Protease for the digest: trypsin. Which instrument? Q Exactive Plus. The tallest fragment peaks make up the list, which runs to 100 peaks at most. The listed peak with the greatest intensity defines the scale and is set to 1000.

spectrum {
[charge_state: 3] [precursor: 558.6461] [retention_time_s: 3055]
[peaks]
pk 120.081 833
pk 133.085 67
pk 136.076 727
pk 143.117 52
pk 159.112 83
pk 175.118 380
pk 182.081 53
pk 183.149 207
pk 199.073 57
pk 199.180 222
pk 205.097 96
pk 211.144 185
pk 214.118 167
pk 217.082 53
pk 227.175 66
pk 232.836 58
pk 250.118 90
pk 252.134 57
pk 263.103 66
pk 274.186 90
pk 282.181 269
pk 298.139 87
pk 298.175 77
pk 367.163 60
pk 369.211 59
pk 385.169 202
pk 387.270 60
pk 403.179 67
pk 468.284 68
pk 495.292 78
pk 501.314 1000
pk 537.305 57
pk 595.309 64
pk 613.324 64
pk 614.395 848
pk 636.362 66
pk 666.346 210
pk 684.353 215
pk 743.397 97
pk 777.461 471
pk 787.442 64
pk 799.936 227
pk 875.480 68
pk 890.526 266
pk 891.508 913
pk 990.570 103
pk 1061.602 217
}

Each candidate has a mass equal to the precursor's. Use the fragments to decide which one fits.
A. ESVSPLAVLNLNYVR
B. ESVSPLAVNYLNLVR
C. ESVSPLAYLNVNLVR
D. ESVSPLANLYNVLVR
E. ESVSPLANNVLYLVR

ESVSPLAVNYLNLVR (B). How many b and y ions match? 9 for A, 13 for B, 10 for C, 9 for D and 9 for E.

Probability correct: 99%
Interpreted peaks: 175.118 = y1+; 274.186 = y2+; 387.270 = y3+; 501.314 = y4+; 614.395 = y5+; 777.461 = y6+; 891.508 = y7+; 990.570 = y8+; 1061.602 = y9+; 217.082 = b2+; 403.179 = b4+; 613.324 = b6+; 684.353 = b7+; 199.073 = b2-H2O+; 298.139 = b3-H2O+; 385.169 = b4-H2O+; 595.309 = b6-H2O+; 666.346 = b7-H2O+; 183.149 = int(PL-CO); 211.144 = int(PL); 214.118 = int(VN); 282.181 = int(PLA); 298.175 = int(SPL); 369.211 = int(SPLA); 495.292 = int(PLAVN); 136.076 = immonium Y